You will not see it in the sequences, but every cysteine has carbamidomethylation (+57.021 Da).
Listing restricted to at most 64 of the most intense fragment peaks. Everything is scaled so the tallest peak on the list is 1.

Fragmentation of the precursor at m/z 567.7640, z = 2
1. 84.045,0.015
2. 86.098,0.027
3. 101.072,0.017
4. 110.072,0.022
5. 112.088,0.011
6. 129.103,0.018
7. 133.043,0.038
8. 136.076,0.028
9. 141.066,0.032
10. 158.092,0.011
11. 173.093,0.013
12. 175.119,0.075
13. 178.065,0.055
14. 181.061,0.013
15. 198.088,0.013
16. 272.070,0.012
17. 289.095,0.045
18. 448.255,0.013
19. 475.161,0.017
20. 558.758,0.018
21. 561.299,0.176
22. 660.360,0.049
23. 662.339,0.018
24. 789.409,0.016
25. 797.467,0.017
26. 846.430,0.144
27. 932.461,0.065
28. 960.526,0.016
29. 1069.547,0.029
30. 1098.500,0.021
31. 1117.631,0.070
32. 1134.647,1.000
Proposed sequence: CQGEVPSTTR (confident, 99%)
Mods: only the fixed ones
Molecular formula: C44H75N15O18S
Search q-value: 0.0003
Organism: Pseudomonas aeruginosa
Precursor neutral mass: 1133.513 Da
Order not shown by the fragments: C1-Q2, P6-T9
Peaks accounted for:
1. 84.045,0.015 (immonium E-H2O)
2. 86.098,0.027 (none)
3. 101.072,0.017 (immonium Q)
4. 110.072,0.022 (none)
5. 112.088,0.011 (immonium R-NH3)
6. 129.103,0.018 (none)
7. 133.043,0.038 (a1)
8. 136.076,0.028 (none)
9. 141.066,0.032 (none)
10. 158.092,0.011 (y1-NH3)
11. 173.093,0.013 (none)
12. 175.119,0.075 (y1)
13. 178.065,0.055 (none)
14. 181.061,0.013 (none)
15. 198.088,0.013 (none)
16. 272.070,0.012 (b2-NH3)
17. 289.095,0.045 (b2)
18. 448.255,0.013 (none)
19. 475.161,0.017 (b4)
20. 558.758,0.018 (parent-H2O^2)
21. 561.299,0.176 (y5)
22. 660.360,0.049 (y6)
23. 662.339,0.018 (none)
24. 789.409,0.016 (y7)
25. 797.467,0.017 (none)
26. 846.430,0.144 (y8)
27. 932.461,0.065 (none)
28. 960.526,0.016 (none)
29. 1069.547,0.029 (none)
30. 1098.500,0.021 (none)
31. 1117.631,0.070 (none)
32. 1134.647,1.000 (none)

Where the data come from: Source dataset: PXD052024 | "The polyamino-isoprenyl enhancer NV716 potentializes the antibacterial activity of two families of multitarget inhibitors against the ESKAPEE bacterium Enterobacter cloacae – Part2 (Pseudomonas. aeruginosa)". Material from Pseudomonas aeruginosa BWHPSA046 was analysed. The sample: strain: PAO1; material: total cell lysate; extract: streptavidin enrichment of desthiobiotin-clicked proteins. Digestion enzyme: trypsin. Instrument: Q Exactive Plus. Multiply charged fragments may be listed at their singly charged m/z, since the data were charge-deconvoluted.